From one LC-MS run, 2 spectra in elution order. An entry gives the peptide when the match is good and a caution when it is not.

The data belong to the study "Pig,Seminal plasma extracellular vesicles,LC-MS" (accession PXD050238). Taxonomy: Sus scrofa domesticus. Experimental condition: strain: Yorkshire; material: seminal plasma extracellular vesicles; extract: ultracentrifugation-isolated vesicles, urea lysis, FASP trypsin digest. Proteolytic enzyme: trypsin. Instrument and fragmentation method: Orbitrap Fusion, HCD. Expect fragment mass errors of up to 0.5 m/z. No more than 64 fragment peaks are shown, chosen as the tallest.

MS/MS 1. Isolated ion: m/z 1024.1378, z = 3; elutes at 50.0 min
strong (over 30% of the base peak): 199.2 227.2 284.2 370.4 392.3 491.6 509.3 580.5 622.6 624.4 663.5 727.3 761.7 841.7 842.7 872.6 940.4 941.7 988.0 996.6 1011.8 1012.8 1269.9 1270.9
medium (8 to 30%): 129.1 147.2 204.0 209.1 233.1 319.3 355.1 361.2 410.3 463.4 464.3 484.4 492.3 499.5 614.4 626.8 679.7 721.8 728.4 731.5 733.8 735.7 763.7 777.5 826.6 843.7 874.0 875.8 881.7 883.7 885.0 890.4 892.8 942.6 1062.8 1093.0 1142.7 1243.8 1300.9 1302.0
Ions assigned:
* 147.2 = y1
* 580.5 = y5
* 727.3 = y6
* 841.7 = y7
* 940.4 = y8
* 1011.8 = y9
* 1142.7 = y10
* 1243.8 = y11
* 1300.9 = y12
* 892.8 = y17(2+)
* 227.2 = b2
* 883.7 = y17-H2O(2+)
* 410.3 = b4-H2O
* 735.7 = b7-H2O
* 872.6 = b8-H2O
* 1269.9 = b13-H2O
* 199.2 = a2
* 499.5 = a5
* 622.6 = y11(2+) or b6-H2O
* 842.7 = y7 13C
* 1012.8 = y9 13C
* 1270.9 = b13-H2O 13C
Putative peptide: EPNSVLLHPN[Deamidated]GGAPEGAEGTMAVNFGNM[Oxidation]DK, moderate

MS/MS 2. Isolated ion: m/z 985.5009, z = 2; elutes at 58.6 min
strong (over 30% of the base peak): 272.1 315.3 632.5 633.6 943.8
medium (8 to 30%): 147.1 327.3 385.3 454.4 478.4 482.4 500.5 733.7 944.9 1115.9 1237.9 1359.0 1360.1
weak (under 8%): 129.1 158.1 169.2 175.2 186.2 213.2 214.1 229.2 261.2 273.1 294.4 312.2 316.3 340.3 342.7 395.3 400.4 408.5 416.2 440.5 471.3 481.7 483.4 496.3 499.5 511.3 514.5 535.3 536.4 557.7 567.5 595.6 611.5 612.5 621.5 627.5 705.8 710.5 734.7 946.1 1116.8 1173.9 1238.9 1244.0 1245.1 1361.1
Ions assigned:
* 147.1 = y1
* 315.3 = y3
* 478.4 = y4
* 535.3 = y5
* 632.5 = y6
* 733.7 = y7
* 943.8 = y9
* 1115.9 = y11
* 1244.0 = y13
* 1359.0 = y14
* 272.1 = b3
* 385.3 = b4
* 499.5 = b5
* 612.5 = b6
* 1237.9 = b13
* 482.4 = b5-NH3
* 595.6 = b6-NH3
* 710.5 = b7-NH3
* 633.6 = y6 13C
* 734.7 = y7 13C
* 944.9 = y9 13C
* 1116.8 = y11 13C
* 1238.9 = b13 13C
* 1245.1 = y13 13C
* 1360.1 = y14 13C
Putative peptide: GN[Deamidated]VLNLN[Deamidated]GAGDPLTPGYPAK, strong
Bond coverage: 13 of 19